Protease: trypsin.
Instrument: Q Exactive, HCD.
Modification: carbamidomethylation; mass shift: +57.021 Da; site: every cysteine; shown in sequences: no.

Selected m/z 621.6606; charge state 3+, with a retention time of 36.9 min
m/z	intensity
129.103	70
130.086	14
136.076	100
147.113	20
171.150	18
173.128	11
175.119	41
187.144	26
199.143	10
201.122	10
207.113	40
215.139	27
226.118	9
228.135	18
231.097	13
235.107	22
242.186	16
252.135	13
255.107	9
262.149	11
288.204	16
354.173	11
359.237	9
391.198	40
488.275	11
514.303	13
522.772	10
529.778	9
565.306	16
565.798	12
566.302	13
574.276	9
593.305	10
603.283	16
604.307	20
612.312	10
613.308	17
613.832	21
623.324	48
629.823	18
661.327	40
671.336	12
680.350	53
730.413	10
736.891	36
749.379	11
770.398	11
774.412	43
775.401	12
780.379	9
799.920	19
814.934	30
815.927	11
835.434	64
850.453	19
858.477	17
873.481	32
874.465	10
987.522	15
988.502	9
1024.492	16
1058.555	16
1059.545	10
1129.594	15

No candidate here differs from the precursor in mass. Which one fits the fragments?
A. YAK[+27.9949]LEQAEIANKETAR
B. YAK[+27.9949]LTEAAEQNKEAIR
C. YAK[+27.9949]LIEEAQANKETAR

B, namely YAK[+27.9949]LTEAAEQNKEAIR. Ion matches (b and y): 7 for A, 18 for B and 8 for C.

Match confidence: 90%
Fragment ions:
ion	m/z
Y immonium	136.076
y_12++	680.350
y_1	175.119
b_3	391.198
a_2	207.113
y_13++	736.891
y_14++	814.934
internal-LT	215.139
internal-LT-CO	187.144
b_2	235.107
y_15++	850.453
internal-AK[+27.9949]	228.135
y_11++	629.823
y_7	858.477
y_2	288.204
y_9	1058.555
y_10++	565.306
y_8	987.522
y_10	1129.594
internal-TE	231.097
y_12-H2O++	671.336
y_4	488.275
y_6	730.413
y_3	359.237
y_9++	529.778